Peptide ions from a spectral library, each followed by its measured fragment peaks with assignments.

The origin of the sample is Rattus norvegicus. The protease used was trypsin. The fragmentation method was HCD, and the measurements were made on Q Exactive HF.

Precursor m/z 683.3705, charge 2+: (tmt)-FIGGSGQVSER
110.072|44%,112.087|10% [immonium R-NH3],158.093|10% [y(1)-NH3]
175.119|71% [y(1)],216.962|14%,216.986|9%
230.171|100% [tag ion],248.181|20%,349.244|17% [a(1)]
374.170|13% [y(3)-NH3],376.278|26%,377.238|51% [b(1)]
433.298|11%,473.329|40%,490.324|27% [b(2)]
520.331|17%,556.283|13%,570.216|25%
585.358|56%,604.793|10%,650.894|17%
651.420|15%,656.438|9%,673.849|13%
674.352|31% [parent-H2O 2+],674.870|27%,796.486|9%
804.395|16%,819.391|9% [y(8)],876.436|51%
917.482|13%,975.554|13% [b(8)],989.502|37% [y(10)]
992.558|11%,1136.567|20%,1191.610|19% [b(10)]
1192.598|12%,1207.607|25%,1208.608|54%
1209.612|55%
Posterior probability: 0.99